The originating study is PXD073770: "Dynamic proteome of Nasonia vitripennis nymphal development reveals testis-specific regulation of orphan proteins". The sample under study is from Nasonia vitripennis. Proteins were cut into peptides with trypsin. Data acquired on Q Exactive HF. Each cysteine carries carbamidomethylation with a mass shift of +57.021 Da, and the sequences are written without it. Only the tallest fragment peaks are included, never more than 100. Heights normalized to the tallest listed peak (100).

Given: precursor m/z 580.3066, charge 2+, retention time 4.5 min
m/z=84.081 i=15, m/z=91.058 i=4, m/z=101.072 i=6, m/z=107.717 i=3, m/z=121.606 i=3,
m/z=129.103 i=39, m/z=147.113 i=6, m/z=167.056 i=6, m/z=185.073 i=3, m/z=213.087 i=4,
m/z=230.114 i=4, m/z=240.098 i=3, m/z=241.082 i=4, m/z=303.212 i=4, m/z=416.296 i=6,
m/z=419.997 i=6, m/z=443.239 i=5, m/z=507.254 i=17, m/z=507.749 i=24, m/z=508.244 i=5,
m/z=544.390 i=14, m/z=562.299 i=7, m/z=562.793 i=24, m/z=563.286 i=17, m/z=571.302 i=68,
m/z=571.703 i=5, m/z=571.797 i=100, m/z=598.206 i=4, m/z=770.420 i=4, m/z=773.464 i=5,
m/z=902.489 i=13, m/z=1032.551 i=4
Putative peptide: QEENDKLRK [firm, 99%]
Mods: none
Molecular formula: C47H82N16O18
Calculated monoisotopic mass: 1158.5993 Da
Precursor error: -0.6 ppm
Share of listed intensity explained: 73%
Bonds covered: 6 of 8
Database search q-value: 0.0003
Measured neutral mass: 1158.599 Da
Residues whose order the peaks leave open: Q1-E2, N4-D5
Peaks accounted for: 84.081 (K-NH3 immonium), 101.072 (a1), 129.103 (y1-H2O), 147.113 (y1), 230.114 (a2), 240.098 (b2-H2O), 241.082 (b2-NH3), 303.212 (y2), 416.296 (y3), 443.239 (y7-NH3++), 507.254 (b8++), 544.390 (y4), 571.302 (precursor-H2O++), 571.797 (precursor-NH3++), 598.206 (b5-H2O), 773.464 (y6), 902.489 (y7)